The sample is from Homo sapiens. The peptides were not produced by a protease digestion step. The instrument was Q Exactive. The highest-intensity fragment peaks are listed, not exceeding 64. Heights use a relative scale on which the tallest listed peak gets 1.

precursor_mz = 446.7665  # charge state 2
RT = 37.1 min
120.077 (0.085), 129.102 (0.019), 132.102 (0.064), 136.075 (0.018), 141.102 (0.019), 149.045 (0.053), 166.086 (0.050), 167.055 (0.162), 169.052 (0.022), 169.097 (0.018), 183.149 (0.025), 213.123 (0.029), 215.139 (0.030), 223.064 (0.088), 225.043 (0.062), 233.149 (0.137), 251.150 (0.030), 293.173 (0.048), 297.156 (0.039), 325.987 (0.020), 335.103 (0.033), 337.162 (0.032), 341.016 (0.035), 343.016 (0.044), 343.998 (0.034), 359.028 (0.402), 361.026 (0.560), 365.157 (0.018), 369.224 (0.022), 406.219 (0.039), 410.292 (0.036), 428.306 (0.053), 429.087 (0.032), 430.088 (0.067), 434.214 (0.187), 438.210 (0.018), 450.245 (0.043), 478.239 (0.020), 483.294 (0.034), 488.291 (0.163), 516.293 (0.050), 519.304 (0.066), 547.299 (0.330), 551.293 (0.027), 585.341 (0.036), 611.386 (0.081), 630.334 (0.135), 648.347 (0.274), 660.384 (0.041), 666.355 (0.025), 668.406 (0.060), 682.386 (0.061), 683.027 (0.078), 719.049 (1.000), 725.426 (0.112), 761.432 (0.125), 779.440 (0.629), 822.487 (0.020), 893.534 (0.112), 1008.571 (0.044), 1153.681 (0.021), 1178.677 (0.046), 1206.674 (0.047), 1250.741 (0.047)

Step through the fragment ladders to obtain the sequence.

Neutral precursor mass: 891.518 Da, from m/z 446.7665 at charge 2+.

y ions, from the C-terminus, starting at water plus a proton (19.018):
y1 132.102: +113.084 = L/I
y2 233.149: +101.047 = T
y4 483.294: +250.145 = tentatively H + L/I, order unknown
y6 682.386: +199.092 = tentatively A + Q, order unknown
y7 779.440: +97.054 = P
Going from the last y ion to the whole peptide (MH+): 113.09 = L/I

b ions, from the N-terminus, starting at a proton (1.007):
b 547.299: +546.292 = residues left unassigned
b 660.384: +113.085 = L/I
b 761.432: +101.048 = T
Whole peptide (MH+, less water) minus the last b ion: 113.08 = L/I

Joining the ladders at b 547.299 and y 483.294: 137.06 = H

These singly charged ions give only part of the sequence: LP[gap 199.092]HLTL. L is written for L/I.

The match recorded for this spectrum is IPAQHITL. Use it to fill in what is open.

199.092 Da is AQ, whose residues add up to 199.096.
Peptide mass: 891.518 Da (calculated).

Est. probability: 99%
Interpreted peaks:
132.102,y1
183.149,a2
215.139,y2-H2O
233.149,y2
297.156,internal PAQ
337.162,internal AQH
434.214,internal PAQH
450.245,internal AQHI
483.294,y4
519.304,a5
547.299,b5
648.347,internal PAQHIT
660.384,b6
682.386,y6
761.432,b7
779.440,y7